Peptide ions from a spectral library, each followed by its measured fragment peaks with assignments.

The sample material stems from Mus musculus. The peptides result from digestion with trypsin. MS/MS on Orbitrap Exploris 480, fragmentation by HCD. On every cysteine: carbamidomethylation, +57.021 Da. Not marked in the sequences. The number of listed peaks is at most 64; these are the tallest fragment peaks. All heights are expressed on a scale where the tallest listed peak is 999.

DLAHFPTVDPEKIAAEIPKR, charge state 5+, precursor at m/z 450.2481
* 110.071=255 = immonium H
* 120.081=999 = immonium F
* 129.102=463
* 130.086=89
* 132.081=322
* 136.076=193
* 141.102=103
* 147.113=173
* 156.101=70
* 167.081=80
* 173.128=107
* 175.119=275 = y1
* 181.111=74
* 183.112=78
* 192.077=102
* 197.164=71
* 199.107=115 = int PT
* 200.637=146 = y3(2+)
* 201.123=974 = a2
* 209.103=389 = int AH
* 218.150=124
* 219.112=139 = b4(2+)
* 225.159=63
* 227.102=125 = int PE
* 229.117=87 = b2
* 233.164=77
* 247.107=137
* 275.102=111
* 285.135=98 = int HF
* 294.180=77
* 322.186=64 = int LAH
* 355.198=109 = int PEK
* 356.170=280 = int AHF
* 381.213=196
* 392.737=92 = y7(2+)
* 400.266=744 = y3
* 413.203=128 = int PTVD
* 417.918=390 = y11(3+)
* 437.211=108 = b4
* 468.285=70 = int PEKI
* 512.252=197
* 513.343=237 = y4
* 513.831=63
* 555.319=105 = y15(3+)
* 561.296=96
* 584.281=82 = b5
* 625.336=297
* 626.371=277 = y11(2+)
* 627.385=67
* 638.276=65
* 639.283=67
* 640.385=95
* 642.393=145 = y5
* 674.380=88
* 683.890=100 = y12(2+)
* 713.435=161 = y6
* 738.432=86
* 739.395=113
* 740.371=111
* 752.363=145
* 768.370=85
* 783.949=77 = y14(2+)
* 784.466=396 = y7
* 897.550=154 = y8
Assignment confidence: secure, 99%

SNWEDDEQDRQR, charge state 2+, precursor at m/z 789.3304
* 112.087=104 = immonium R-NH3
* 129.102=212
* 130.065=98
* 147.113=107
* 157.061=74
* 159.092=808 = immonium W
* 175.119=478 = y1
* 200.139=64
* 202.082=327 = b2
* 230.142=118
* 242.149=85
* 303.177=265 = y2
* 313.156=66
* 316.129=91 = int WE
* 330.166=67
* 343.139=64
* 346.244=72
* 351.686=117
* 371.134=102 = b3-NH3
* 384.187=80
* 388.160=174 = b3
* 407.202=103 = y6-H2O(2+)
* 416.206=823 = y6(2+)
* 442.252=139 = y3-NH3
* 459.277=528 = y3
* 465.217=94
* 473.720=999 = y7(2+)
* 517.205=65 = b4
* 531.233=275 = y8(2+)
* 557.277=143 = y4-NH3
* 578.315=74
* 595.760=74 = y9(2+)
* 671.773=86
* 680.284=66 = y10-NH3(2+)
* 685.340=129 = y5-NH3
* 688.793=191 = y10(2+)
* 725.406=338
* 726.377=201
* 746.320=68
* 771.345=78
* 771.481=84
* 772.337=141
* 773.319=68
* 780.327=208 = precursor-H2O(2+)
* 780.821=447 = precursor-NH3(2+)
* 807.420=92
* 814.386=123 = y6-NH3
* 831.407=84 = y6
* 898.437=66
* 929.406=149 = y7-NH3
* 946.445=72
* 965.456=65
* 966.459=93
* 1001.436=69
* 1022.512=66
* 1044.431=312 = y8-NH3
* 1130.469=68
* 1173.474=293 = y9-NH3
* 1275.499=64
* 1359.554=91 = y10-NH3
* 1403.549=71 = b11
* 1404.558=71 = b11 iso1
* 1421.569=115
* 1422.544=87
Assignment confidence: secure, 99%

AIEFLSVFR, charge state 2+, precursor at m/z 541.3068
* 110.071=28
* 112.087=14 = immonium R-NH3
* 120.081=228 = immonium F
* 129.102=40
* 136.075=23
* 143.118=59
* 157.133=999 = a2
* 158.092=29 = y1-NH3
* 159.092=42
* 171.112=20
* 173.129=14 = int LS-CO
* 175.119=159 = y1
* 183.113=18 = int LS-H2O
* 185.128=405 = b2
* 187.087=33
* 187.108=18 = int SV
* 190.097=14
* 201.123=25 = int LS
* 215.139=34 = int IE-CO
* 217.081=24
* 217.133=15
* 227.797=29
* 231.112=52
* 233.165=40 = int FL-CO
* 243.133=42 = int IE
* 245.128=28
* 249.123=92 = int EF-CO
* 259.108=20 = int EF-H2O
* 261.159=29 = int FL
* 277.118=66 = int EF
* 282.181=16
* 287.171=22
* 305.160=111 = y2-NH3
* 314.170=118 = b3
* 322.187=88 = y2
* 346.124=13
* 358.212=15
* 360.199=37
* 372.190=33 = int IEF-H2O
* 390.204=29 = int IEF
* 398.218=14
* 404.230=19 = y3-NH3
* 421.256=87 = y3
* 429.250=16
* 441.210=28
* 459.223=36
* 461.240=24 = b4
* 476.283=19
* 491.260=31 = y4-NH3
* 507.266=113
* 508.189=14
* 508.287=488 = y4
* 558.294=20
* 573.335=44
* 604.345=18 = y5-NH3
* 620.353=57
* 621.371=393 = y5
* 676.329=16
* 733.436=28
* 751.417=16 = y6-NH3
* 768.439=540 = y6
* 879.471=108 = y7-H2O
* 897.482=864 = y7
* 977.551=20
Assignment confidence: secure, 99%

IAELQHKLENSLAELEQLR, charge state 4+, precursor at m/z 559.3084
* 110.071=298 = immonium H
* 120.081=268
* 129.102=162
* 136.076=120
* 147.113=57
* 157.133=105 = a2
* 158.092=89 = y1-NH3
* 159.091=61
* 173.092=65
* 173.129=52
* 175.119=999 = y1
* 183.149=116
* 185.129=135 = b2
* 185.164=186
* 187.144=59
* 197.128=72
* 201.087=86
* 201.124=48
* 211.144=107
* 213.159=87
* 215.138=75
* 243.132=45
* 252.145=161
* 288.204=65 = y2
* 295.151=363
* 312.180=123
* 314.171=86 = b3
* 342.191=55
* 350.133=47
* 352.648=45
* 353.136=68
* 361.651=50
* 386.182=238
* 403.208=54
* 416.262=164 = y3
* 442.215=54
* 487.269=58
* 493.300=79
* 500.262=146
* 516.267=445
* 525.257=67
* 527.296=52 = y4-H2O
* 542.283=149
* 543.267=620
* 545.305=332 = y4
* 550.302=66
* 609.831=50
* 618.337=45
* 623.338=59 = b11-H2O(2+)
* 623.825=54 = b11-NH3(2+)
* 632.342=74 = b11(2+)
* 658.388=233 = y5
* 661.359=93
* 662.370=116
* 678.361=70
* 769.422=56 = y6-H2O
* 774.446=49
* 775.456=125
* 779.403=69
* 787.433=139 = y6
* 811.366=45
* 858.467=163 = y7
* 888.547=81
* 985.582=77
Assignment confidence: secure, 99%